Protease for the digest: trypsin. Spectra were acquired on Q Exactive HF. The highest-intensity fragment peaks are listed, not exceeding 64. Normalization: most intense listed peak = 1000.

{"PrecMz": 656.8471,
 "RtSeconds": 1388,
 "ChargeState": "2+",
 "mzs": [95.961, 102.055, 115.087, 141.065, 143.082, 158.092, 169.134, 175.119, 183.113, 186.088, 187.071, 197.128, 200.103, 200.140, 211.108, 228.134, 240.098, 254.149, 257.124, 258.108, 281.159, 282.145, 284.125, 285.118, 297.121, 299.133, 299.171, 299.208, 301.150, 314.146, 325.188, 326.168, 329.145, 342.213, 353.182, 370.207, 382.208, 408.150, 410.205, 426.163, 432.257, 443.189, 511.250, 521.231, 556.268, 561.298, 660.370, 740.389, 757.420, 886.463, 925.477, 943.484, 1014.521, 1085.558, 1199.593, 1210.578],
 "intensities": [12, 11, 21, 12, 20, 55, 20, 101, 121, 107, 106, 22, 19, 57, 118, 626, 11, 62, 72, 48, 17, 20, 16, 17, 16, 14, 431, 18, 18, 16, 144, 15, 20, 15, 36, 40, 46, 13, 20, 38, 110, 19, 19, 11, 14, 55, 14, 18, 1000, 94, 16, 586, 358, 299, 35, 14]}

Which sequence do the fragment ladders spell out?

With m/z 656.8471 and charge 2+, the precursor has a neutral mass of 1311.680 Da.

y series, C-terminal residue first, counted from water plus a proton (19.018):
y1 175.119: +156.101 = R
y 432.257: +257.138 = a gap that fits E + K, or R + T (order open)
y 561.298: +129.041 = E
y 660.370: +99.072 = V
y 757.420: +97.050 = P
y 886.463: +129.043 = E
y 943.484: +57.021 = G
y 1014.521: +71.037 = A
y 1085.558: +71.037 = A
y 1199.593: +114.035 = N
The last y ion falls 113.09 short of MH+, which corresponds to L/I

b ladder, starting at 1.007 for a proton, read from the N-terminus:
b2 228.134: +227.127 = a gap that fits A + R, or L/I + N, or Q + V (order open)
b3 299.171: +71.037 = A
b4 370.207: +71.036 = A
b 556.268: +186.061 = a gap that fits W, or A + D, or E + G (order open)

What the steps support is LNAAGEPVE[257.138]R; they leave the rest open. L = Leu or Ile.

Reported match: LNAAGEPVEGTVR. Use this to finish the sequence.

257.138 = GTV (calculated 257.138)
Peptide mass: 1311.678 Da (calculated).

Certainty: 0.99
Explained peaks: 102.06 imm. E, 115.09 int. AA-CO, 143.08 int. AA, 158.09 y1-NH3, 169.13 int. PV-CO, 175.12 y1, 186.09 int. NA, 187.07 int. GE, 197.13 int. PV, 200.10 int. AAG, 200.14 a2, 211.11 b2-NH3, 228.13 b2, 240.10 int. AGE-H2O, 257.12 int. NAA, 258.11 int. AGE, 281.16 b3-H2O, 282.15 b3-NH3, 284.13 int. GEP, 299.17 b3, 314.15 int. NAAG, 329.15 int. AAGE, 342.21 a4, 353.18 b4-NH3, 370.21 b4, 410.21 b5-NH3, 432.26 y4, 556.27 b6, 561.30 y5, 660.37 y6, 740.39 y7-NH3, 757.42 y7, 886.46 y8, 925.48 y9-H2O, 943.48 y9, 1014.52 y10, 1085.56 y11, 1199.59 y12